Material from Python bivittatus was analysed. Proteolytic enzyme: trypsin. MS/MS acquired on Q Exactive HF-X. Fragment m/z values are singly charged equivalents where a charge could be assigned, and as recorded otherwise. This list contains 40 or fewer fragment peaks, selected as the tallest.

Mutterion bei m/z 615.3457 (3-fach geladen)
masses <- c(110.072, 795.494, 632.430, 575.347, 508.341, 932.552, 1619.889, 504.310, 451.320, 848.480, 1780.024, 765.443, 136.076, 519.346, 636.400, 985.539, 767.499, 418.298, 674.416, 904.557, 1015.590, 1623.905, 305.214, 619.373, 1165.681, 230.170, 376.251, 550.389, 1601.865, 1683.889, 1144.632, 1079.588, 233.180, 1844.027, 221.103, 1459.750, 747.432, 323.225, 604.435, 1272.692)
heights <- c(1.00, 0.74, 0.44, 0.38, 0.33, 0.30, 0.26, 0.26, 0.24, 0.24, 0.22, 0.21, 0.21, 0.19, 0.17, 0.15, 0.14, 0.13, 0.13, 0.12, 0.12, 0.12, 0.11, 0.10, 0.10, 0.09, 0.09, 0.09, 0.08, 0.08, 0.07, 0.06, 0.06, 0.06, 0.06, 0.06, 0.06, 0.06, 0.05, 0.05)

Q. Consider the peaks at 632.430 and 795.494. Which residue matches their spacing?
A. Peak-to-peak difference 163.064; matches tyrosine (Y), residue mass 163.063.

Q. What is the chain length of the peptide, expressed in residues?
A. Peptide length = 10 residues.

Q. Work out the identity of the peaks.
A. 110.072: immonium H, 136.076: immonium Y, 305.214: whole tag, 418.298: b1, 451.320: y1, 508.341: y2, 519.346: b2, 604.435: a3, 619.373: y3-17, 632.430: b3, 636.400: y3, 747.432: y4-18, 765.443: y4, 767.499: a4, 795.494: b4, 848.480: y5-64, 904.557: a5, 932.552: b5, 985.539: y6-64, 1015.590: b6-64, 1079.588: b6, 1144.632: b7-64, 1272.692: b8-64, 1844.027: precursor

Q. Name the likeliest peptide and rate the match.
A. (tmtpro)-LTLYHM(ox)EQGK(tmtpro) - very high

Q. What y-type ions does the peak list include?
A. y1, y2, y3 and y4.

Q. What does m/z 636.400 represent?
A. m/z 636.400 is due to y3, that is, the last 3 residues (QGK), charge 1+.

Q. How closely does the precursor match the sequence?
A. Theoretical m/z = 615.3459, thus error = -0.3 ppm.

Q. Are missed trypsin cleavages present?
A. None present.